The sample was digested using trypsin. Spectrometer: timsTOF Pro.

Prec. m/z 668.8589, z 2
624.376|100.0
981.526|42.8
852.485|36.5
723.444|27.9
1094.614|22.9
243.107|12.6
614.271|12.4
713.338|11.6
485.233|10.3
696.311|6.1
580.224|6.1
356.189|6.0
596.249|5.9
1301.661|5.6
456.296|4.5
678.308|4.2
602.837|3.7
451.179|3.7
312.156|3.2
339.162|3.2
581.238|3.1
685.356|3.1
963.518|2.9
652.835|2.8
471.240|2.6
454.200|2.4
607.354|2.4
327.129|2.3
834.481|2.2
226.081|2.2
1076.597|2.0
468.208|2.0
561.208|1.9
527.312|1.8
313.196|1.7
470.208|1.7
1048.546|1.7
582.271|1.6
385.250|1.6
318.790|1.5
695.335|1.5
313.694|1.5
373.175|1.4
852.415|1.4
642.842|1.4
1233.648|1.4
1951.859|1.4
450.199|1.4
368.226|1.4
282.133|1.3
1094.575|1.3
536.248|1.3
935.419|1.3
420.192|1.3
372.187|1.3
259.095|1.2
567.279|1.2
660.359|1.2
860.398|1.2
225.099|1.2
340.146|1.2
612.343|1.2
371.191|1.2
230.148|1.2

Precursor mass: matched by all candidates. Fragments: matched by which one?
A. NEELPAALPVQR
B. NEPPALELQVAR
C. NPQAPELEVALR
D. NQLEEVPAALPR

D fits best.

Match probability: 99%
Interpreted peaks:
225.099  b2-H2O
226.081  b2-NH3
243.107  b2
339.162  b3-NH3
356.189  b3
368.226  y3-NH3
371.191  int. QLE
385.250  y3
468.208  b4-NH3
471.240  int. LEEV
485.233  b4
602.837  y11-H2O(2+)
607.354  y6-NH3
614.271  b5
624.376  y6
695.335  b6-H2O
696.311  b6-NH3
713.338  b6
723.444  y7
834.481  y8-H2O
852.485  y8
963.518  y9-H2O
981.526  y9
1076.597  y10-H2O
1094.614  y10